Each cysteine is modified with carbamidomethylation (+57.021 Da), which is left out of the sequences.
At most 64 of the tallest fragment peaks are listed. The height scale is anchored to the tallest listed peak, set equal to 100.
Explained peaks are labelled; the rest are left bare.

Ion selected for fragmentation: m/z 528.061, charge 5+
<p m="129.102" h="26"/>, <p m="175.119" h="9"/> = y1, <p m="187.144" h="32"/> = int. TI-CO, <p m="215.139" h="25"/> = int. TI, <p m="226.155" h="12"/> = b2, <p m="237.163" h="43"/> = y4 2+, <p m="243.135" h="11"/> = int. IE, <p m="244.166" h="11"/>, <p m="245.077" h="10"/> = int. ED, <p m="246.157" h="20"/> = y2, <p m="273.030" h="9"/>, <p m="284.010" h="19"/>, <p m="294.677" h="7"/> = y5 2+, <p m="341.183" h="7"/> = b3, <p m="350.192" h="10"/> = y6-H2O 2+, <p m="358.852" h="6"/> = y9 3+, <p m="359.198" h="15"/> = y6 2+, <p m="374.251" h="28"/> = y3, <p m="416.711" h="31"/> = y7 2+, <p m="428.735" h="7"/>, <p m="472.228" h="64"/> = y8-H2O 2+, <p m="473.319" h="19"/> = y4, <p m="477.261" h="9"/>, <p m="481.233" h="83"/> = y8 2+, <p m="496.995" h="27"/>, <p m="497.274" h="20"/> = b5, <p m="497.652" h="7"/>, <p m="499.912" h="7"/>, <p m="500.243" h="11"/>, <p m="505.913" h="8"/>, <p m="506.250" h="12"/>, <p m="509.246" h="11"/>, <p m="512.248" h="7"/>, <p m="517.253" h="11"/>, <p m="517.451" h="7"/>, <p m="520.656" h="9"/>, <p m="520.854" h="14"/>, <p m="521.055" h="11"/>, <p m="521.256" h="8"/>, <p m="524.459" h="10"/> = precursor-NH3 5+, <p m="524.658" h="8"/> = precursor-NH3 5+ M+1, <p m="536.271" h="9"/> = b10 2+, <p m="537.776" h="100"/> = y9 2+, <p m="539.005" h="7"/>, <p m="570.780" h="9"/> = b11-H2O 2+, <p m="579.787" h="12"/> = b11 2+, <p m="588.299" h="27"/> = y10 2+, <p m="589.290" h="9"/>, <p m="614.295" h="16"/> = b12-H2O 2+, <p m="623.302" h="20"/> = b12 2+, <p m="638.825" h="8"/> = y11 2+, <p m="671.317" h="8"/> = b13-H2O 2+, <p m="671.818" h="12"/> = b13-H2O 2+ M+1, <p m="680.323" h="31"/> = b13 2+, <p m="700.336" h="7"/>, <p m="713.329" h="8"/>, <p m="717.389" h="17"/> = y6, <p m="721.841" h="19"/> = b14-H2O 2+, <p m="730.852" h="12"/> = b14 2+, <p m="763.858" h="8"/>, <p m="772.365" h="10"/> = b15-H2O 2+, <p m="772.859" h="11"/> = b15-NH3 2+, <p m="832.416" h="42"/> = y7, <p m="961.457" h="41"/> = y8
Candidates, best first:
- KPDGVKESTESSNTTIEDEDVKAR isolated at M+1: 0.90
PTMs: none | Formula: C107H179N31O46 | Calculated mass: 2634.2620 Da | Share of listed intensity explained: 76% | Bond coverage: 17 of 23

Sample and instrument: This one is from Homo sapiens. Protease used: trypsin. Acquired with HCD fragmentation.